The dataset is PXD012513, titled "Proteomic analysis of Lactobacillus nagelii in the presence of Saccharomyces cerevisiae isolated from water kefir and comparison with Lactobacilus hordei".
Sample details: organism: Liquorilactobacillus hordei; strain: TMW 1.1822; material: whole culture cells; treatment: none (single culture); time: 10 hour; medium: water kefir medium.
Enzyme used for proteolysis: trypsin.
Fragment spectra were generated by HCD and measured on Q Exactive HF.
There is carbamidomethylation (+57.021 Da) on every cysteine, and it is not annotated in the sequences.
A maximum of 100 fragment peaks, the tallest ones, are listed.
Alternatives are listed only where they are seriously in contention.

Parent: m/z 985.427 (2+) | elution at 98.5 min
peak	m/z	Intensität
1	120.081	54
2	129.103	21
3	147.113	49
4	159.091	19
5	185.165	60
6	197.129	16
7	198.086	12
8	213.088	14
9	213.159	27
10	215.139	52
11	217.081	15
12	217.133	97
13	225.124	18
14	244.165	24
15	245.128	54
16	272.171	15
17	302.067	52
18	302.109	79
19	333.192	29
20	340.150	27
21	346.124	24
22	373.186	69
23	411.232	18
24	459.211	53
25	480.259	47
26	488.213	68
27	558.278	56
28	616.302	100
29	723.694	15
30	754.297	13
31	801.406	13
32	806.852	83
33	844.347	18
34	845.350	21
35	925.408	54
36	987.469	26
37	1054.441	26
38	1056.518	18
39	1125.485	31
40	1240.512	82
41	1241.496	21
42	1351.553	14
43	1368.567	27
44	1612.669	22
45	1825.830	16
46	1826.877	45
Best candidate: EIDPFQDAESNDEFWK
Confidence in the match: confident, 99%
Other possibilities: none found
Mods: none; Calculated monoisotopic mass: 1968.8378 Da; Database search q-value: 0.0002; Protein match: Histidine phosphatase family protein (BSQ49_01085, A0A3Q8CC22); Residues: 133-148; Order taken from the database: E1-D3, P4-F5, S10-E13
Fragment ions: 806.852 -> y13(2+); 1240.512 -> y10; 373.186 -> int PFQ; 488.213 -> int DPFQ; 120.081 -> imm. F; 925.408 -> y7; 215.139 -> a2; 147.113 -> y1; 480.259 -> y3; 1125.485 -> y9; 333.192 -> y2; 340.150 -> b3-H2O; 1368.567 -> y11; 1054.441 -> y8; 1612.669 -> y13; 129.103 -> y1-H2O; 159.091 -> imm. W; 225.124 -> b2-H2O; 1351.553 -> y11-NH3